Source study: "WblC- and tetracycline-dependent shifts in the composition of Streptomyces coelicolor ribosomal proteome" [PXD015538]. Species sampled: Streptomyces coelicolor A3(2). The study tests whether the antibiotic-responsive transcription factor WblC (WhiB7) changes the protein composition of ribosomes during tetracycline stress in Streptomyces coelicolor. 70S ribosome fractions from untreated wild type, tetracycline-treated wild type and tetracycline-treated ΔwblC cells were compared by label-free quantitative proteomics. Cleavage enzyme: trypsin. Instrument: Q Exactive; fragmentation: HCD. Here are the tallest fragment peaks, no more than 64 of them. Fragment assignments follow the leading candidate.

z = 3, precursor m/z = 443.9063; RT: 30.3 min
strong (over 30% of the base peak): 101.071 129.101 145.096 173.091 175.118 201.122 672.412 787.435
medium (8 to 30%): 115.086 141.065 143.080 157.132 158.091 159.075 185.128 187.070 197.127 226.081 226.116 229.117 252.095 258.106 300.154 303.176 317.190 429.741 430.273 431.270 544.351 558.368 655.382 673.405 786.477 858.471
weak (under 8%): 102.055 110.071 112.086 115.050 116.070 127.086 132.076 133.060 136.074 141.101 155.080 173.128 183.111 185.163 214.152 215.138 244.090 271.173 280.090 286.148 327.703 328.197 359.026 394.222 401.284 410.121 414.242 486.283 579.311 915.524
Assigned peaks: 175.118 y1 +R | 303.176 y2 +Q | 431.270 y3 +K | 544.351 y4 +L | 672.412 y5 +Q | 787.435 y6 +D | 394.222 y6 2+ | 858.471 y7 +A | 429.741 y7 2+ | 486.283 y8 2+ +L | 579.311 y10 2+ +AD | 173.091 b2 +TA | 158.091 y1-NH3 | 286.148 y2-NH3 | 414.242 y3-NH3 | 655.382 y5-NH3 | 328.197 y5-NH3 2+ | 155.080 b2-H2O | 226.116 b3-H2O | 145.096 a2 | 115.086 internal-AA-CO | 143.080 internal-AA | 157.132 internal-LA-CO | 159.075 internal-AD-CO | 185.128 internal-LA | 187.070 internal-AD | 201.122 internal-DL-CO | 229.117 internal-DL | 244.090 internal-DQ | 258.106 internal-AAD | 300.154 internal-ADL | 101.071 immonium Q | 112.086 immonium R-NH3
Top candidate: TAADLADQLKQR
Match confidence: 99%
Calculated monoisotopic mass: 1328.7048 Da
Precursor mass error: -5.8 ppm
From protein: RNA helicase (SCO5166, Q9FBJ2)
Protein positions: 238-249
Order not shown by the fragments: T1-A2, A3-D4